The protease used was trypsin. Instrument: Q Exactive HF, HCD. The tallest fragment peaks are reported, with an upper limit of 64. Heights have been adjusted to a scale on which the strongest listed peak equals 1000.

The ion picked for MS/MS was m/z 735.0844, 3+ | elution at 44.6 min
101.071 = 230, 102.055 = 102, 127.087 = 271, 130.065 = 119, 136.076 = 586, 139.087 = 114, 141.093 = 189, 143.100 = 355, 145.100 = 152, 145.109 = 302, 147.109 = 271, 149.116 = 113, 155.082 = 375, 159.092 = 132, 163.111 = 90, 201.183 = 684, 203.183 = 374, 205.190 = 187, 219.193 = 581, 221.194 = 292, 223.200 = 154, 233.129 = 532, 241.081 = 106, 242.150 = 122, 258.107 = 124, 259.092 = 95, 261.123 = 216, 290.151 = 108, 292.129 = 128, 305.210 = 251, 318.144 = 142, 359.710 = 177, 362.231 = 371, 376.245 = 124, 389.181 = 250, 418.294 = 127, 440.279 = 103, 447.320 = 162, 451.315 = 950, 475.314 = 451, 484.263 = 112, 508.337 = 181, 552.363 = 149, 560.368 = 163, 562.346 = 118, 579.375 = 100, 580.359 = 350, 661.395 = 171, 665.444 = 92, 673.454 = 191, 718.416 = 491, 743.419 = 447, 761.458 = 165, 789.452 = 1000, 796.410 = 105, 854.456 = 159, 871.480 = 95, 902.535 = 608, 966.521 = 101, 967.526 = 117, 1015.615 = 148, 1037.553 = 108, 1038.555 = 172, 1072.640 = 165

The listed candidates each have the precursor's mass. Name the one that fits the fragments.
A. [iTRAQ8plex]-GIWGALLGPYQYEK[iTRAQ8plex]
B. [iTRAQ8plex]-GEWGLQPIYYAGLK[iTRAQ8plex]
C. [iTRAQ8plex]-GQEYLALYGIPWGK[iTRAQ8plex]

[iTRAQ8plex]-GIWGALLGPYQYEK[iTRAQ8plex], choice A.

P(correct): 99%
Identified fragments: y1 = 451.315 | y2 = 580.359 | y3 = 743.419 | y4 = 871.480 | b1 = 362.231 | b2 = 475.314 | b3 = 661.395 | b4 = 718.416 | b5 = 789.452 | b6 = 902.535 | b7 = 1015.615 | b8 = 1072.640 | y2-H2O = 562.346 | y4-NH3 = 854.456 | a2 = 447.320 | a5 = 761.458 | GP-CO internal = 127.087 | GP internal = 155.082 | PY-CO internal = 233.129 | GAL internal = 242.150 | PY internal = 261.123 | YQ internal = 292.129 | GPY internal = 318.144 | PYQ internal = 389.181 | Q immonium = 101.071 | E immonium = 102.055 | Y immonium = 136.076 | W immonium = 159.092 | cleaved tag = 305.210